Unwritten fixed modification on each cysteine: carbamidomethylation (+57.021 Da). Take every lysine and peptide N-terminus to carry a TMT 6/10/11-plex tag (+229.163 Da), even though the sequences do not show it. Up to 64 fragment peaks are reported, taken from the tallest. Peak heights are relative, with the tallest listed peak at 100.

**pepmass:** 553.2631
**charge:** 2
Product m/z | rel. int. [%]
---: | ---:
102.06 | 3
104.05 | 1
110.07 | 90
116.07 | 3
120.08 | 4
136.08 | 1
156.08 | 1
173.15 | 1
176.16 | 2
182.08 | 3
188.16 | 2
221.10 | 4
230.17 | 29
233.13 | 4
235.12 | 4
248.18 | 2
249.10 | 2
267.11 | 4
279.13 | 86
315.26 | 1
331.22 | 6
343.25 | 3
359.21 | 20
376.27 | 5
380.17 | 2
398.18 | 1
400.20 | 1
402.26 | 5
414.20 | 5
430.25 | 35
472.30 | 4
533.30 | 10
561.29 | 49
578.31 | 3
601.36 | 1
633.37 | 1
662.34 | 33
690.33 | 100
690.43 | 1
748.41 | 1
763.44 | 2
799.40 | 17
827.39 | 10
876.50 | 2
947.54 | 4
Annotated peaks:
182.08 y1 +Y
279.13 y2 +P
359.21 b1 +E
430.25 b2 +A
561.29 b3 +M
690.33 b4 +E
827.39 b5 +H
414.20 b5++
398.18 y3-H2O
331.22 a1
402.26 a2
533.30 a3
662.34 a4
799.40 a5
235.12 int. HP
249.10 int. EH-H2O
267.11 int. EH
102.06 immonium E
104.05 immonium M
110.07 immonium H
136.08 immonium Y
230.17 whole tag
Top candidate: EAMEHPY
Posterior probability: 0.95
Next best: none
Molecular formula: C46[13C]4H73N10[15N]O15S | Theoretical neutral mass: 1104.5113 Da | Order not shown by the fragments: none

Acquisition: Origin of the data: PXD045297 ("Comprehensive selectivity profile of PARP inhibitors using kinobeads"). Species of origin: Homo sapiens. Kinobeads competition pull-down with PARP inhibitors (olaparib, talazoparib, niraparib) in a lysate mix of human cell lines and placenta, in a 9-point dose-response with TMT quantification. The aim is to find kinase off-targets of each inhibitor. The proteins underwent trypsin digestion.